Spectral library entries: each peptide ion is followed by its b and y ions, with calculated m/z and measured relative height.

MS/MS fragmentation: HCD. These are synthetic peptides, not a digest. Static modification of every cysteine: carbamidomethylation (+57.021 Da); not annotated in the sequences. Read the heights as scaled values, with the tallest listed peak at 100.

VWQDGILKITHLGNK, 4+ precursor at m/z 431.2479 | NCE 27
147.113:12 <y1>; 216.134:1 <y4 2+>; 261.156:5 <y2>; 284.664:10 <y5 2+>; 286.155:30 <b2>
318.177:27 <y3>; 335.188:11 <y6 2+>; 341.882:5 <y9 3+>; 379.577:2 <y10 3+>; 391.730:16 <y7 2+>
398.584:13 <y11 3+>; 414.214:4 <b3>; 431.261:61 <y4>; 436.926:16 <y12 3+>; 455.777:27 <y8 2+>
468.938:1 <b12 3+>; 479.612:37 <y13 3+>; 512.319:46 <y9 2+>; 541.639:55 <y14 3+>; 568.320:21 <y5>
568.861:4 <y10 2+>; 586.262:3 <b5>; 597.372:43 <y11 2+>; 646.362:22 <b11 2+>; 654.885:100 <y12 2+>
669.368:36 <y6>; 718.915:41 <y13 2+>; 782.452:32 <y7>; 910.547:10 <y8>; 1023.631:6 <y9>

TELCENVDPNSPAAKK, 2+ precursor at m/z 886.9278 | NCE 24
231.098:6 <b2>; 275.208:5 <y2>; 344.182:3 <b3>; 504.212:3 <b4>; 514.335:11 <y5>
601.367:5 <y6>; 633.255:5 <b5>; 715.341:19 <y13 2+>; 771.883:41 <y14 2+>; 812.462:100 <y8>
846.366:21 <b7>; 927.489:33 <y9>; 961.393:52 <b8>; 1140.601:16 <y11>; 1269.643:12 <y12>

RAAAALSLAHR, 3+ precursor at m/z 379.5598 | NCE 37
156.593:7 <y2 2+>; 175.119:56 <y1>; 192.111:4 <y3 2+>; 221.132:1 <b5 2+>; 228.146:2 <b2>
248.653:3 <y4 2+>; 277.674:1 <b6 2+>; 292.169:1 <y5 2+>; 299.183:11 <b3>; 312.178:21 <y2>
321.190:1 <b7 2+>; 370.220:57 <b4>; 383.215:59 <y3>; 441.257:100 <b5>; 496.299:22 <y4>
554.341:15 <b6>; 583.331:39 <y5>; 641.373:8 <b7>; 696.415:3 <y6>; 754.457:1 <b8>
767.452:1 <y7>

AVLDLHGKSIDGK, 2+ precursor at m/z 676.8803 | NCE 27
147.113:14 <y1>; 171.113:46 <b2>; 204.134:86 <y2>; 284.197:10 <b3>; 319.161:32 <y3>
399.224:50 <b4>; 421.230:11 <y8 2+>; 477.772:27 <y9 2+>; 512.308:13 <b5>; 535.285:46 <y10 2+>
575.317:9 <b11 2+>; 591.828:100 <y11 2+>; 641.362:12 <y12 2+>; 704.394:77 <y7>; 834.483:22 <b8>
841.453:79 <y8>; 954.537:29 <y9>; 1069.564:26 <y10>; 1149.626:79 <b11>; 1182.648:25 <y11>

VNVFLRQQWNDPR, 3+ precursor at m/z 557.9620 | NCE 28
175.119:8 <y1>; 214.119:34 <b2>; 272.172:100 <y2>; 313.187:8 <b3>; 493.283:1 <b8 2+>
501.242:3 <y4>; 550.273:4 <y8 2+>; 586.322:2 <b9 2+>; 606.815:17 <y9 2+>; 680.349:30 <y10 2+>
687.321:4 <y5>; 729.884:34 <y11 2+>; 786.905:22 <y12 2+>; 943.438:2 <y7>

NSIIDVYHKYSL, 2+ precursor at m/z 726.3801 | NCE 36
110.071:58 <immonium H>; 132.102:7 <y1>; 202.082:100 <b2>; 219.134:9 <y2>; 315.166:77 <b3>
510.292:41 <y4>; 512.759:9 <y8 2+>; 647.351:33 <y5>; 810.414:14 <y6>; 909.483:6 <y7>
1024.510:17 <y8>; 1137.594:15 <y9>

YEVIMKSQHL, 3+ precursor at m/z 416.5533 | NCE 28
132.102:100 <y1>; 269.161:15 <y2>; 293.113:22 <b2>; 306.677:5 <y5 2+>; 372.197:31 <y6 2+>
392.182:11 <b3>; 428.739:23 <y7 2+>; 478.273:23 <y8 2+>; 484.251:23 <y4>; 542.795:17 <y9 2+>
612.346:27 <y5>; 743.387:56 <y6>; 856.471:19 <y7>

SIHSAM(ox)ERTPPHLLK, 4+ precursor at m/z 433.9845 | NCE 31
147.113:68 <y1>; 187.144:8 <y3 2+>; 201.123:19 <b2>; 260.197:49 <y2>; 338.182:100 <b3>
343.831:10 <b9 3+>; 352.726:4 <y6 2+>; 373.281:41 <y3>; 425.214:21 <b4>; 436.908:4 <y11 3+>
454.219:13 <b12 3+>; 464.719:10 <b8 2+>; 465.919:15 <y12 3+>; 510.340:22 <y4>; 511.605:39 <y13 3+>
515.243:40 <b9 2+>; 545.822:11 <y9 2+>; 563.769:11 <b10 2+>; 607.393:15 <y5>; 612.296:4 <b11 2+>
619.340:15 <y10 2+>; 654.858:14 <y11 2+>; 680.825:11 <b12 2+>; 698.374:19 <y12 2+>; 704.445:10 <y6>
805.493:4 <y7>